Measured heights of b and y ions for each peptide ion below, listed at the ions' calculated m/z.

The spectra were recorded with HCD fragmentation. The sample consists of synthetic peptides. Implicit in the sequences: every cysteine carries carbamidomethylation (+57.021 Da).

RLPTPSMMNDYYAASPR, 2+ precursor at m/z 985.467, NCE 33
175.1190/0.49 <y1>;430.2408/0.52 <y4>;827.4046/0.73 <y7>;1143.5286/1.00 <b10>;1502.6403/0.33 <y13>;
1700.7407/0.41 <y15>;1813.8247/0.20 <y16>

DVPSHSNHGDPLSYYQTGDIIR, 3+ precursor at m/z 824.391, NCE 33
175.1190/1.00 <y1>;215.1026/0.03 <b2>;288.2030/0.36 <y2>;401.2871/0.04 <y3>;466.2045/0.32 <b9 2+>;
573.3355/0.06 <y5>;674.3832/0.07 <y6>;713.3723/0.04 <y12 2+>;799.3965/0.08 <y14 2+>;802.4418/0.06 <y7>;
965.5051/0.06 <y8>;1046.4286/0.05 <b10>;1215.6005/0.08 <y10>

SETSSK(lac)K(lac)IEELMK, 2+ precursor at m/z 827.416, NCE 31
147.1128/0.73 <y1>;217.0819/1.00 <b2>;278.1533/0.37 <y2>;318.1296/0.31 <b3>;391.2374/0.15 <y3>;
492.1936/0.02 <b5>;520.2800/0.27 <y4>;581.8231/0.06 <y8 2+>;625.3391/0.08 <y9 2+>;649.3225/0.40 <y5>;
668.8550/0.02 <y10 2+>;692.3098/0.10 <b6>;719.3789/0.05 <y11 2+>;762.4066/0.50 <y6>;892.4258/0.07 <b7>;
962.5227/0.49 <y7>;1005.5099/0.09 <b8>;1134.5525/0.05 <b9>;1162.6388/0.14 <y8>;1249.6708/0.19 <y9>;
1336.7029/0.38 <y10>;1376.6791/0.01 <b11>;1437.7505/0.04 <y11>

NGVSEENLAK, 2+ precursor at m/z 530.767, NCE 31
147.1128/0.54 <y1>;172.0717/0.60 <b2>;218.1499/0.19 <y2>;271.1401/0.44 <b3>;331.2340/0.04 <y3>;
445.2349/0.03 <y8 2+>;445.2769/0.13 <y4>;574.3195/0.13 <y5>;703.3621/0.16 <y6>;790.3941/1.00 <y7>;
843.3843/0.03 <b8>;889.4625/0.13 <y8>;946.4840/0.14 <y9>

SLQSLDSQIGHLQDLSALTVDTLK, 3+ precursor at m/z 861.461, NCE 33
147.1128/0.55 <y1>;201.1234/0.83 <b2>;260.1969/0.23 <y2>;329.1819/0.27 <b3>;731.3570/0.15 <b7>;
860.5088/0.27 <y8>;862.4831/0.25 <y16 2+>;947.5408/0.33 <y9>;970.0284/0.17 <y18 2+>;972.4996/0.16 <b9>;
1027.5419/0.45 <y19 2+>;1060.6249/0.26 <y10>;1084.0839/0.38 <y20 2+>;1127.5999/1.00 <y21 2+>;1416.7944/0.20 <y13>;
1610.8748/0.18 <y15>

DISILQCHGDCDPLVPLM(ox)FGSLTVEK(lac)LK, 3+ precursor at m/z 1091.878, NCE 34
147.1128/0.53 <y1>;229.1183/0.57 <b2>;260.1969/0.28 <y2>;316.1503/0.53 <b3>;429.2344/0.45 <b4>;
460.3130/0.61 <y3>;589.3555/0.61 <y4>;688.4240/0.45 <y5>;775.9286/0.49 <y13 2+>;789.4716/0.42 <y6>;
902.5557/0.23 <y7>;989.5877/0.53 <y8>;1046.6093/0.69 <y9>;1193.6776/1.00 <y10>;1340.7130/0.40 <y11>;
1414.5726/0.24 <b12>;1550.8499/0.72 <y13>

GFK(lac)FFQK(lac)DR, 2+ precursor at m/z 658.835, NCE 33
175.1190/0.17 <y1>;205.0972/0.08 <b2>;290.1459/0.07 <y2>;383.1981/0.01 <y5 2+>;405.2133/0.38 <b3>;
490.2620/0.15 <y3>;552.2817/0.02 <b4>;556.7904/0.02 <y7 2+>;618.3206/0.22 <y4>;699.3501/0.01 <b5>;
765.3890/0.68 <y5>;912.4574/1.00 <y6>;1112.5735/0.24 <y7>

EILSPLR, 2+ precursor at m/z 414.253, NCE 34
175.1190/0.31 <y1>;243.1339/0.19 <b2>;288.2030/0.04 <y2>;356.2180/0.01 <b3>;472.2878/1.00 <y4>;
585.3719/0.65 <y5>;698.4559/0.03 <y6>

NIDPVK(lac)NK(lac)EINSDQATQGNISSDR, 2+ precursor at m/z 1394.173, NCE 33
748.3584/0.51 <y7>;876.4170/0.50 <y8>;977.4647/0.41 <y9>;1291.5873/0.40 <y12>;1492.6622/1.00 <y14>

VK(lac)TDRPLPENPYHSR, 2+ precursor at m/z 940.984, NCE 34
175.1190/0.86 <y1>;262.1510/0.15 <y2>;300.1918/0.16 <b2>;611.8250/0.21 <b10 2+>;659.3260/0.27 <y5>;
672.3675/0.38 <b5>;683.3547/1.00 <y11 2+>;773.3689/0.39 <y6>;810.4125/0.23 <b13 2+>;999.4643/0.41 <y8>;
1209.6011/0.91 <y10>;1222.6426/0.28 <b10>;1482.7587/0.27 <b12>

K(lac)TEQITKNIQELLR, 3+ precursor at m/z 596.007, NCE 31
175.1190/1.00 <y1>;288.2030/0.26 <y2>;302.1711/0.17 <b2>;401.2871/0.11 <y3>;451.2531/0.06 <b7 2+>;
508.2746/0.06 <b8 2+>;530.3297/0.13 <y4>;658.3882/0.38 <y5>;693.3672/0.01 <b11 2+>;771.4723/0.06 <y6>;
773.4039/0.01 <b6>;806.4512/0.07 <b13 2+>;885.5153/0.09 <y7>;901.4989/0.06 <b7>;1015.5419/0.04 <b8>